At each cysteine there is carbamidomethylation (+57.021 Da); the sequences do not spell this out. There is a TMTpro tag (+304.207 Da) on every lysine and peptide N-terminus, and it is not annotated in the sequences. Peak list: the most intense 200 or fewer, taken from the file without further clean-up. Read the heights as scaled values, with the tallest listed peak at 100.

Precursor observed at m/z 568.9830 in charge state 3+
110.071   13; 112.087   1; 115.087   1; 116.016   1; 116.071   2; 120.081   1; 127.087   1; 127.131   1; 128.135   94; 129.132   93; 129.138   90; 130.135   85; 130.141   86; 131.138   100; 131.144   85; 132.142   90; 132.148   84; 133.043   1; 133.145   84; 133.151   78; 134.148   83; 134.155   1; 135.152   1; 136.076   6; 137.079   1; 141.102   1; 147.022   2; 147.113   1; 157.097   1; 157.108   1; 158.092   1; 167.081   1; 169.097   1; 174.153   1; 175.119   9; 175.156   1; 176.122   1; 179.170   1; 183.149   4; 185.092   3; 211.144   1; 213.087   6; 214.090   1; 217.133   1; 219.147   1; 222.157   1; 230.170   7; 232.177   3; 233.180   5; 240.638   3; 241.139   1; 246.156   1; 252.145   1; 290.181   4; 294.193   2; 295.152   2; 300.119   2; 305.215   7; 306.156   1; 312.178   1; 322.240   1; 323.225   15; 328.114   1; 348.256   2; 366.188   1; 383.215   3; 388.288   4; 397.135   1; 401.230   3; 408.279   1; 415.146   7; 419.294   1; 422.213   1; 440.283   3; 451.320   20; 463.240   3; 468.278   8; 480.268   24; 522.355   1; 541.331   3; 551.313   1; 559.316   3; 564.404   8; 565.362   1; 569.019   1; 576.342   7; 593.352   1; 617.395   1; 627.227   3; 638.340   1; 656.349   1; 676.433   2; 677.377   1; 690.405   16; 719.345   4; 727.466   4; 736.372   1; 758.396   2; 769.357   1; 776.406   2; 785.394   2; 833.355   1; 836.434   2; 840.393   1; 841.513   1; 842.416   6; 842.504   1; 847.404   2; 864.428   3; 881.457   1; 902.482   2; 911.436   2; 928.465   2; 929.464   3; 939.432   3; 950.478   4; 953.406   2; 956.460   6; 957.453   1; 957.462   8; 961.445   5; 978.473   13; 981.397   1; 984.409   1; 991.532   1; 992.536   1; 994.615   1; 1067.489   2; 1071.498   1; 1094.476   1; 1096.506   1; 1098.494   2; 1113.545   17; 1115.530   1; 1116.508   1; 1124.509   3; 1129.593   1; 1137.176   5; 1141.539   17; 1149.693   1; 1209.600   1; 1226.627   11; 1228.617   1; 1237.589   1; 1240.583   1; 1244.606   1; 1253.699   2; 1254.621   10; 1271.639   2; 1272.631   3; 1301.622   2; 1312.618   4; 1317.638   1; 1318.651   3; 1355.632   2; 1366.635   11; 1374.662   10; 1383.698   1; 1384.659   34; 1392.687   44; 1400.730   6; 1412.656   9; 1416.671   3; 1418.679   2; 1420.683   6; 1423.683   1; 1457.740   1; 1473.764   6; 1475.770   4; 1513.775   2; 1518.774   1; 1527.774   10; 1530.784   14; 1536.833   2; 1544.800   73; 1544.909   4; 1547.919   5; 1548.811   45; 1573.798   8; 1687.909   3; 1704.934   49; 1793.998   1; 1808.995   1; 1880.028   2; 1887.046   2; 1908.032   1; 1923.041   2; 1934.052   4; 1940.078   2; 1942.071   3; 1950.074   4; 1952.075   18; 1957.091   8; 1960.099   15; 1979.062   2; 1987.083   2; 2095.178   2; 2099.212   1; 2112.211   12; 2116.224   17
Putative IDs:
#1 RDCQNYIK - good
Modifications: only the fixed ones
Intensity explained: 65%
From protein: Semaphorin 4B (Sema4b, F1LSV0)
Ions assigned:
Imm-R-NH3: 112.09
reporter ion: 127.13
reporter ion: 128.14
reporter ion: 129.13
reporter ion: 129.14
reporter ion: 130.14
reporter ion: 130.14
reporter ion: 131.14
reporter ion: 131.14
reporter ion: 132.14
reporter ion: 132.15
Imm-C(cam): 133.04
reporter ion: 133.15
reporter ion: 133.15
reporter ion: 134.15
reporter ion: 134.16
reporter ion: 135.15
Imm-Y: 136.08
Imm-Y M+1: 137.08
tag ion: 305.22
y1: 451.32
b2-NH3: 559.32
y2: 564.40
b2: 576.34
b3-NH3: 719.35
y3: 727.47
b3: 736.37
a4: 836.43
y4: 841.51
b4-NH3: 847.40
b4: 864.43
a5: 950.48
b5-NH3: 961.45
b5: 978.47
a6: 1113.55
b6-NH3: 1124.51
y6: 1129.59
b6: 1141.54
a7: 1226.63
b7-NH3: 1237.59
b7: 1254.62
parent: 1704.93

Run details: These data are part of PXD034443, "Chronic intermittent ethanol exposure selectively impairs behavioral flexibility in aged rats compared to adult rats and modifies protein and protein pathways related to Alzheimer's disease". The analysed material came from Rattus norvegicus. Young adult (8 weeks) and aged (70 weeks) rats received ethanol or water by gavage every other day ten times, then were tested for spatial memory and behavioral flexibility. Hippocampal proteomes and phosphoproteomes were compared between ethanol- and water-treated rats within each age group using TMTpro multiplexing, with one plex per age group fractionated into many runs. The sample: material: hippocampus; time: aged (70 weeks old at start); tmt mix: ethanol gavage and water gavage rats; fraction: 4. Digestion was done with trypsin. Instrument = Q Exactive HF.